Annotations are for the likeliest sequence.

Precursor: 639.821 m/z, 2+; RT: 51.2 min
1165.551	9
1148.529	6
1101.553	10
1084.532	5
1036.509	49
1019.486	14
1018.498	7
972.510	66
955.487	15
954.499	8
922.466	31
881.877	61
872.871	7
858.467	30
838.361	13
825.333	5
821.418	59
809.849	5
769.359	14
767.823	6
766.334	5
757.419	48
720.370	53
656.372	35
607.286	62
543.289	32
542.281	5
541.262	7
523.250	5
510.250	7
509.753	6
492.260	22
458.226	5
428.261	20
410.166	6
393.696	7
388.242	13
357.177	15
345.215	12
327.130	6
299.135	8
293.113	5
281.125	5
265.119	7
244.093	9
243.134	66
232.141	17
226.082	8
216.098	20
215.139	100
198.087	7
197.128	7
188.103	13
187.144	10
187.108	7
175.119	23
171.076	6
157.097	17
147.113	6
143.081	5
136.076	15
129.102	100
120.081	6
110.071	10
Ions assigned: 175.119 [y1], 232.141 [y2], 492.260 [y4], 607.286 [y5], 720.370 [y6], 821.418 [y7], 922.466 [y8], 1036.509 [y9], 1165.551 [y10], 243.134 [b2], 357.177 [b3], 458.226 [b4], 428.261 [y4-CH4SO], 543.289 [y5-CH4SO], 656.372 [y6-CH4SO], 757.419 [y7-CH4SO], 858.467 [y8-CH4SO], 972.510 [y9-CH4SO], 1018.498 [y9-H2O], 1019.486 [y9-NH3], 509.753 [y9-H2O(2+)], 510.250 [y9-NH3(2+)], 1101.553 [y10-CH4SO], 1148.529 [y10-NH3], 541.262 [b5-H2O], 215.139 [a2], 188.103 [internal-NT-CO], 198.087 [internal-NT-H2O], 216.098 [internal-NT], 226.082 [internal-EN-H2O], 244.093 [internal-EN]
Sequence: LENTTIDM(ox)LGR [99%]
Mods: oxidation on M8 | Molecular formula: C52H91N15O20S | Matched intensity: 67% | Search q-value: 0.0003 | Order not fixed by the main ion series: M8-L9

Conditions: The proteins had been digested by trypsin. Spectra from Orbitrap Exploris 480, fragmentation method HCD.